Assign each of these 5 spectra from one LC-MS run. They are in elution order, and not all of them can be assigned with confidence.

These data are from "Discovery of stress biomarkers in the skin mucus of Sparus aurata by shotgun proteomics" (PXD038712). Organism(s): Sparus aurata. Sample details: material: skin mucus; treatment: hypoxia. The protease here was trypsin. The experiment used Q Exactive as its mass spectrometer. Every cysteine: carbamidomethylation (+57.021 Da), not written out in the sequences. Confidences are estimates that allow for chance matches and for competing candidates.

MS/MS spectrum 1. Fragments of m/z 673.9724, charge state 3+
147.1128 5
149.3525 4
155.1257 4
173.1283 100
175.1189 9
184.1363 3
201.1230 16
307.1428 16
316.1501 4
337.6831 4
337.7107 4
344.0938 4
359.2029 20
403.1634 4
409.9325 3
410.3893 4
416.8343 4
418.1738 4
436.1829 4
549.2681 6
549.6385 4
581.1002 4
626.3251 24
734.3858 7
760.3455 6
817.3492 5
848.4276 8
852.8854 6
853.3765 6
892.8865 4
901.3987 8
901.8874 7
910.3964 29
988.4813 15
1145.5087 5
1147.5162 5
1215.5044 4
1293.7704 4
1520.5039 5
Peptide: TVN(deam)GQTCICHNGKLECK - 90%
Peaks accounted for:
173.1283: a2
910.3964: y15++
307.1428: y2
201.1230: b2
901.3987: y15-H2O++
848.4276: y7
734.3858: y6
901.8874: y15-NH3++
760.3455: y12++
549.2681: y4
852.8854: y14++
147.1128: y1
1145.5087: y9
436.1829: y3
316.1501: b3
403.1634: LEC internal
418.1738: y3-H2O

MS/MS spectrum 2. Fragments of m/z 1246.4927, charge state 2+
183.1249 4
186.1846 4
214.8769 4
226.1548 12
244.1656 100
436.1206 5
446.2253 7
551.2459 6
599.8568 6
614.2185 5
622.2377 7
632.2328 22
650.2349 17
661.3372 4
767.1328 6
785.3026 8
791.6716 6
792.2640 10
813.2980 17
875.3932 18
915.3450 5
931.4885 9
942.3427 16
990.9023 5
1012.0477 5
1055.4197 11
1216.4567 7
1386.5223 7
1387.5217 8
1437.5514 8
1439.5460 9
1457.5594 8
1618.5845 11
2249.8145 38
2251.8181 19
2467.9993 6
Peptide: CPAN(-nh3)SHYELCGNACPATCSDPK - 35%
Peaks accounted for:
244.1656: y2
632.2328: PATCSD internal
875.3932: y8
650.2349: b6
813.2980: b7
942.3427: b8
226.1548: y2-H2O
1055.4197: b9
1439.5460: b13-H2O
785.3026: a7
1457.5594: b13
1387.5217: b12 M+1
1437.5514: y13
446.2253: y4
1386.5223: b12
622.2377: a6

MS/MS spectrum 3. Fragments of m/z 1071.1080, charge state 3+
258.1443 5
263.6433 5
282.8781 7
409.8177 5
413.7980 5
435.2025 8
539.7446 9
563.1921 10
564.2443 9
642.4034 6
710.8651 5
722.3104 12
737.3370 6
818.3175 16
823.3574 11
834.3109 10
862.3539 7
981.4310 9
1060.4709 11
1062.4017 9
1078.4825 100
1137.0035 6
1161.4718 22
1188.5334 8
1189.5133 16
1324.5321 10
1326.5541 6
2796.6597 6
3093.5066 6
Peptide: PSSPSCMAPM(ox)VYFDCSTAQPGTTGTECQK - 70%; or PSSPSCM(ox)APMVYFDCSTAQPGTTGTECQK - 15%
Peaks accounted for (first sequence):
1078.4825: y10
1161.4718: b11
1189.5133: y11-NH3
818.3175: b8
722.3104: y6
1060.4709: y10-H2O
823.3574: y7
1324.5321: b12
1062.4017: b10
981.4310: y9
539.7446: y10++
564.2443: y4
435.2025: y3
1188.5334: y11-H2O
862.3539: y16-NH3++
258.1443: y2-NH3

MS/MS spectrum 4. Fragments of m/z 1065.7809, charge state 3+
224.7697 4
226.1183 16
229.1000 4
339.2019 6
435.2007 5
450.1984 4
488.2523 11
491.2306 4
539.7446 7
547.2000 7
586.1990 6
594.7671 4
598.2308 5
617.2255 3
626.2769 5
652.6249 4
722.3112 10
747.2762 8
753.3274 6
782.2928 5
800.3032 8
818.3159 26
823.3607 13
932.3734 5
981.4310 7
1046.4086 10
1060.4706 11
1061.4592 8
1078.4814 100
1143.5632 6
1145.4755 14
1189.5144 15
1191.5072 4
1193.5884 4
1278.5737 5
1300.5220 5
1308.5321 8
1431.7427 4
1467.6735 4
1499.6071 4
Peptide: PSSPSCMAPMVYFDCSTAQPGTTGTECQK - 90%
Peaks accounted for:
1078.4814: y10
818.3159: b8
226.1183: QP internal
1189.5144: y21++
1145.4755: b11
823.3607: y7
1060.4706: y10-H2O
722.3112: y6
1046.4086: b10
747.2762: b7
1308.5321: b12
1061.4592: y10-NH3
800.3032: b8-H2O
539.7446: y10++
547.2000: PSCMA internal
981.4310: y9
753.3274: PMVYFD internal
586.1990: YFDC internal
435.2007: y3
598.2308: b6-H2O
229.1000: PM internal
594.7671: y11-H2O++
491.2306: PMVY internal

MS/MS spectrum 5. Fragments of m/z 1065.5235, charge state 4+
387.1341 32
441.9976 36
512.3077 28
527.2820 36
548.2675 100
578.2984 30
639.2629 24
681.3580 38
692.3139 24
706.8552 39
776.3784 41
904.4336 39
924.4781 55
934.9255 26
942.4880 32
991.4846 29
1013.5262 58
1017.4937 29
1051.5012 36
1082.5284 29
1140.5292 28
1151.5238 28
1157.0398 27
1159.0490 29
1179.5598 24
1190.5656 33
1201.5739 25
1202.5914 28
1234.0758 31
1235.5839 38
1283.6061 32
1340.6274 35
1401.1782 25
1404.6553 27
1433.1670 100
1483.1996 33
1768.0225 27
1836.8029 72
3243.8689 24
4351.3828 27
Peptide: AVENINSTIAPALVGQDVSVVEQERIDQMM(ox)LDLDGTENK at M+1 - 75%
Peaks accounted for:
1433.1670: y25++
548.2675: y5
1013.5262: b10
924.4781: b9-H2O
776.3784: y7
527.2820: b5
1340.6274: y23++
942.4880: b9
1082.5284: y29+++
1151.5238: y10
1140.5292: y19++
1404.6553: y24++